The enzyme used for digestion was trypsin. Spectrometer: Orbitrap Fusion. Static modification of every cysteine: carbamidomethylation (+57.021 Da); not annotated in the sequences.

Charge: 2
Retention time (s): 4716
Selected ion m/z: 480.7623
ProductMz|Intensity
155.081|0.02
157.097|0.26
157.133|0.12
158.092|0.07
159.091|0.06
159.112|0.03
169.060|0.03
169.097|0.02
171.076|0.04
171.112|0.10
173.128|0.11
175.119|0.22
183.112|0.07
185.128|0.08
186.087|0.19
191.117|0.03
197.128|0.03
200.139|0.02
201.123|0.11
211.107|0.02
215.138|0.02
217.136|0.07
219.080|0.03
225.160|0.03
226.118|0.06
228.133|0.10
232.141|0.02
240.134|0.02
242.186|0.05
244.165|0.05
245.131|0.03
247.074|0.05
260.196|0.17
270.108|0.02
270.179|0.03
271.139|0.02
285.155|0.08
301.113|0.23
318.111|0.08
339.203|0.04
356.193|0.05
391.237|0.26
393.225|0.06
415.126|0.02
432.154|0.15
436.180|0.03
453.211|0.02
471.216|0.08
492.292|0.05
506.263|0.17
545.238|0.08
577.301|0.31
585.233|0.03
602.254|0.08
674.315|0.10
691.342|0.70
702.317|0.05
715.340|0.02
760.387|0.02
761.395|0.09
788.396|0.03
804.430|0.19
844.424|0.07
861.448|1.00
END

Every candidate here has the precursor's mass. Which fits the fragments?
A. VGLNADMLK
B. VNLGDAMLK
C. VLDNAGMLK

The answer is A. Count the b and y ions that match: 9 for A, 4 for B and 3 for C.

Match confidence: 99%
Annotation: 861.448 y8; 691.342 y6; 577.301 y5; 391.237 y3; 157.097 b2; 301.113 NAD internal; 804.430 y7; 186.087 NA internal; 260.196 y2; 506.263 y4; 432.154 NADM internal; 171.112 GL internal; 674.315 y6-17; 228.133 LN internal; 285.155 GLN internal; 318.111 ADM internal; 217.136 ML-28 internal; 158.092 NA-28 internal; 844.424 y8-17; 356.193 GLNA internal; 242.186 a3; 247.074 DM internal; 245.131 ML internal; 219.080 DM-28 internal; 270.179 b3; 200.139 LN-28 internal